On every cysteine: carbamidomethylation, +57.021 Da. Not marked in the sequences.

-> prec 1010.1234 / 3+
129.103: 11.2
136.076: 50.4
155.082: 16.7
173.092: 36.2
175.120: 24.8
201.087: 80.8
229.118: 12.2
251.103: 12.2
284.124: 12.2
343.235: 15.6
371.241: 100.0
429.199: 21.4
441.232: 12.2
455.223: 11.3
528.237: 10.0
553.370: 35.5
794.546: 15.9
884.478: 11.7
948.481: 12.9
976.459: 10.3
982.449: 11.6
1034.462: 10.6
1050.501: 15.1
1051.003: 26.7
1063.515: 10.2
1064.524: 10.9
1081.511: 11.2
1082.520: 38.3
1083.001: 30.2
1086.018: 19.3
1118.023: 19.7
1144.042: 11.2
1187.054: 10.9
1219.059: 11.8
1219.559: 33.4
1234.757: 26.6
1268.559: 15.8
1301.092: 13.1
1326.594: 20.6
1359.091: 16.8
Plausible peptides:
  AEIDYSDAPDEFRDPLMDTLM[Oxidation]TDPVR	fairly confident
Modified residues: oxidation on M21 | Error: +0.2 ppm | Intensity explained: 58% | Cleavages seen: 10 of 25 | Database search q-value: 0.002 | Species: Homo sapiens | Order not shown by the fragments: A1-E2, I3-D4, S6-D7, P9-D10, E11-M17, T19-D23, P24-V25
Fragment assignments:
129.103: 11.2 = none
136.076: 50.4 = immonium Y
155.082: 16.7 = none
173.092: 36.2 = a2
175.120: 24.8 = y1
201.087: 80.8 = b2
229.118: 12.2 = int. ID
251.103: 12.2 = int. YS
284.124: 12.2 = int. DAP
343.235: 15.6 = none
371.241: 100.0 = y3
429.199: 21.4 = b4
441.232: 12.2 = none
455.223: 11.3 = none
528.237: 10.0 = none
553.370: 35.5 = none
794.546: 15.9 = none
884.478: 11.7 = none
948.481: 12.9 = y8
976.459: 10.3 = y16(2+)
982.449: 11.6 = none
1034.462: 10.6 = none
1050.501: 15.1 = none
1051.003: 26.7 = none
1063.515: 10.2 = y9
1064.524: 10.9 = y9 iso1
1081.511: 11.2 = none
1082.520: 38.3 = y18(2+)
1083.001: 30.2 = none
1086.018: 19.3 = none
1118.023: 19.7 = y19(2+)
1144.042: 11.2 = none
1187.054: 10.9 = y21-CH4SO(2+)
1219.059: 11.8 = y21(2+)
1219.559: 33.4 = y21(2+) iso1
1234.757: 26.6 = none
1268.559: 15.8 = none
1301.092: 13.1 = none
1326.594: 20.6 = none
1359.091: 16.8 = none

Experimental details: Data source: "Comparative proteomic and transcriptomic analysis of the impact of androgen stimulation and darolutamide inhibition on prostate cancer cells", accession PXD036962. The sample material stems from Homo sapiens. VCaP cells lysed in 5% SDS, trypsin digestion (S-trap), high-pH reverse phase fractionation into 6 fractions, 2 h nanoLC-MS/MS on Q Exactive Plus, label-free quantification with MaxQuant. Sample details: strain: VCaP; material: prostate cancer cell line. The protease here was trypsin. Mass spectrometer: Q Exactive Plus. Fragmentation method: HCD.